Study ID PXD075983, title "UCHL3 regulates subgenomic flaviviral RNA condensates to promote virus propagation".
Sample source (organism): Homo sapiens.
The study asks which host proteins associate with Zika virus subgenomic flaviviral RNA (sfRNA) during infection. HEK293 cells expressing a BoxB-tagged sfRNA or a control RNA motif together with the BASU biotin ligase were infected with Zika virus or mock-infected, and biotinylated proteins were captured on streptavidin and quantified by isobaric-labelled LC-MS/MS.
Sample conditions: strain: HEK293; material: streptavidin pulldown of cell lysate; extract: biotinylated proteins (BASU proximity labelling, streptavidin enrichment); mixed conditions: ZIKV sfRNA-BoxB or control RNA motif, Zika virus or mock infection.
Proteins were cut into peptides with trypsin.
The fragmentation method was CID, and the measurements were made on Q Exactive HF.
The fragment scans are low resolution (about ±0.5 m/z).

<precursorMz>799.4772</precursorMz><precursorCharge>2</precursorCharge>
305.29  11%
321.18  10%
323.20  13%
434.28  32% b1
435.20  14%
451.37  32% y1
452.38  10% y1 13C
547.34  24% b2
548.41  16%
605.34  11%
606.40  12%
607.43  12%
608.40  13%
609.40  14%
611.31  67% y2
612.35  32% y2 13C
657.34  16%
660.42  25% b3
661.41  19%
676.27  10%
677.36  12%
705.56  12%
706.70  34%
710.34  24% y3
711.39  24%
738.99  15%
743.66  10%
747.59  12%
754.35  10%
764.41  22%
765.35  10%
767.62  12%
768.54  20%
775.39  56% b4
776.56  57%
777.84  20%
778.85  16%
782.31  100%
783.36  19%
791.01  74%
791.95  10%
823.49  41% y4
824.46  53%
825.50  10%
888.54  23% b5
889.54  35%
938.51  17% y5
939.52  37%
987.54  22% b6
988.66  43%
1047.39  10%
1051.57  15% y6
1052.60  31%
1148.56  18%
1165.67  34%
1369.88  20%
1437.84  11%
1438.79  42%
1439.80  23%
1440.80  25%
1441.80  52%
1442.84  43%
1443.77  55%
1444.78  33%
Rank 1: (tmtpro)-EILDLVC(cam)K(tmtpro) (99%)
Modifications: a TMTpro tag on the N-terminus, carbamidomethylation on C7 and a TMTpro tag on K8; Molecular formula: C59[13C]14H126N12[15N]4O20S; Mass error: -0.5 ppm; Bond coverage: 7 of 7; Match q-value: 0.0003; Protein: Terminal uridylyltransferase 4 (TUT4, Q5TAX3); Protein's organism: Homo sapiens; Order not shown by the fragments: none